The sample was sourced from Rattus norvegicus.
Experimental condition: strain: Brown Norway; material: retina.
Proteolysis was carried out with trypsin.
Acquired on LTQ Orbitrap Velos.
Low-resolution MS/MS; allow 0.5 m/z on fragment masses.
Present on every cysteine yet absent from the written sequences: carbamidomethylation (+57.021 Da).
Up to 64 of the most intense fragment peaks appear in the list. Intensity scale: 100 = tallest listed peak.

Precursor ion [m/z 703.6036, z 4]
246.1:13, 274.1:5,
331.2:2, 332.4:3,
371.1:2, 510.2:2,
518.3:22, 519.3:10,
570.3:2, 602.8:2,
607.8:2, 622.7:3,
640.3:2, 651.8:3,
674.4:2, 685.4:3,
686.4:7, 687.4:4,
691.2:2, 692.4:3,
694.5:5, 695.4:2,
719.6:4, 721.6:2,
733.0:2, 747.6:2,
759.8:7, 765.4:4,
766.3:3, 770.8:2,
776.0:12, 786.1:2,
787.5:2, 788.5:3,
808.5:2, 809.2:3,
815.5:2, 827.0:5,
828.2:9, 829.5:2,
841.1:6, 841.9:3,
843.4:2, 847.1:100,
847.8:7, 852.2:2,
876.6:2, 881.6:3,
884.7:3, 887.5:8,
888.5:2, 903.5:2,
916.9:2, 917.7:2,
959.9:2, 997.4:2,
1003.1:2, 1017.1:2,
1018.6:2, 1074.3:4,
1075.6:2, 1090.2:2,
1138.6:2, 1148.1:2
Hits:
1) CIGGVIFFHETLYQKDDNGVPFVR	almost certain, 99%
Calculated mass: 2810.3850 Da
Matched intensity: 52%
Cleavages seen: 4 of 23
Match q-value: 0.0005
Organism: Rattus norvegicus
Observed mass: 2810.385 Da
Residues the ladder does not order: C1-G3, G4-D17, G19-V20, P21-R24
Marked peaks:
518.3: y(4)
674.4: y(6)
788.5: y(7)
828.2: y(21)^3
331.2: b(3)
246.1: a(2)
776.0: y(13)^2 or y(19)^3
847.1: y(22)^3 or b(22)^3
519.3: y(4) M+1